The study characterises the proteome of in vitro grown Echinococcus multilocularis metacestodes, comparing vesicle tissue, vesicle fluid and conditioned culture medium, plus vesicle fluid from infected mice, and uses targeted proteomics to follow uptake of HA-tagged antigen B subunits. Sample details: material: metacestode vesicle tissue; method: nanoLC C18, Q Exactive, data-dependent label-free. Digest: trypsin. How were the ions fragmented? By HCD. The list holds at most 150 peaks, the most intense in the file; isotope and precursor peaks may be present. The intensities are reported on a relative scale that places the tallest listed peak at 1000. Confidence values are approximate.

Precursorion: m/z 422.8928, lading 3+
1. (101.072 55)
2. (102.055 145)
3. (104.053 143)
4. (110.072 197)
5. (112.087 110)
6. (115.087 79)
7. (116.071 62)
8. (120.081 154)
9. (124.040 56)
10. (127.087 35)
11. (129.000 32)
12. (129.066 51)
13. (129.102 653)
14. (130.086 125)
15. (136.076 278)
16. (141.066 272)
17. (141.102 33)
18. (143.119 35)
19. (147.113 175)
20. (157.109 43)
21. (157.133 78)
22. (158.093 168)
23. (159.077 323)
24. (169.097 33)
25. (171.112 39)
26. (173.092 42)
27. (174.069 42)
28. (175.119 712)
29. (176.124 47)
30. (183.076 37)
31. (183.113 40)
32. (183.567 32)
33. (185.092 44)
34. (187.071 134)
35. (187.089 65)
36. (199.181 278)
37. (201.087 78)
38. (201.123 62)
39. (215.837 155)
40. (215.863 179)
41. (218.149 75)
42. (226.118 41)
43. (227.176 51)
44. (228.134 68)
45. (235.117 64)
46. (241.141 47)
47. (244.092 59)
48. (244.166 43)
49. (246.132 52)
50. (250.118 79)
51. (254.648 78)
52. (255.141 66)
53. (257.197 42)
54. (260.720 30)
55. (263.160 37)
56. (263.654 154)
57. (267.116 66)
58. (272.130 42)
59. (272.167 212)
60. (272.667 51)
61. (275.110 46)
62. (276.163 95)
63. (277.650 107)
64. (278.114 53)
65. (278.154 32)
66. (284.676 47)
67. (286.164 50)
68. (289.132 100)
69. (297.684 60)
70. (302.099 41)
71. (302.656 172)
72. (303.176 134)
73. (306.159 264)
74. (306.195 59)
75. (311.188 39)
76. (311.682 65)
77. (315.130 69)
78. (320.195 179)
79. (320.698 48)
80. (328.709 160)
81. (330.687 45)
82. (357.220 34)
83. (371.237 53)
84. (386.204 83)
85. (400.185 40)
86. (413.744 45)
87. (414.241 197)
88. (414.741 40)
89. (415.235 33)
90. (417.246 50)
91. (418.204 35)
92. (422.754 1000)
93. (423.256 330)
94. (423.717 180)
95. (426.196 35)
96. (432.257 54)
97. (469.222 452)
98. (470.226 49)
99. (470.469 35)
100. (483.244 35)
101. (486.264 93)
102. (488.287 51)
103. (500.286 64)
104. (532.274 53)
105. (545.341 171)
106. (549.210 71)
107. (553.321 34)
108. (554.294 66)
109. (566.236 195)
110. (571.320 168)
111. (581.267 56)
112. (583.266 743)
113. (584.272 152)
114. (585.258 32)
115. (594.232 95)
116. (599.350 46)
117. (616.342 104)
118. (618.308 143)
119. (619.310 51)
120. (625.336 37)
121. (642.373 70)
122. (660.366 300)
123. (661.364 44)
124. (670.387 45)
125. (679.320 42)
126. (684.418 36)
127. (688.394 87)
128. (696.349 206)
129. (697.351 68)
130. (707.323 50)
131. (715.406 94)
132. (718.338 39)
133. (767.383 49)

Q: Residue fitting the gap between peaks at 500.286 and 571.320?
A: Observed difference: 71.034. Matching residue: alanine (A). Residue mass: 71.037.

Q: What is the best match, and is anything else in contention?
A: KKNEALNYMR (confidence 0.99)

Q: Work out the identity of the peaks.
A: 175.119 y1+, 306.159 y2+, 469.222 y3+, 235.117 y3++, 583.266 y4+, 696.349 y5+, 767.383 y6+, 257.197 b2+, 129.102 b2++, 371.237 b3+, 500.286 b4+, 571.320 b5+, 286.164 b5++, 157.109 y1-H2O+, 158.093 y1-NH3+, 289.132 y2-NH3+, 566.236 y4-NH3+, 679.320 y5-NH3+, 554.294 b5-NH3+, 277.650 b5-NH3++, 315.130 int. NEA, 102.055 imm E, 104.053 imm M, 112.087 imm R-NH3, 136.076 imm Y, 176.124 y1+ isotope, 278.154 b5-NH3++ isotope, 470.226 y3+ isotope, 584.272 y4+ isotope, 697.351 y5+ isotope

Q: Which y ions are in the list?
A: y1, y2, y3, y4, y5 and y6.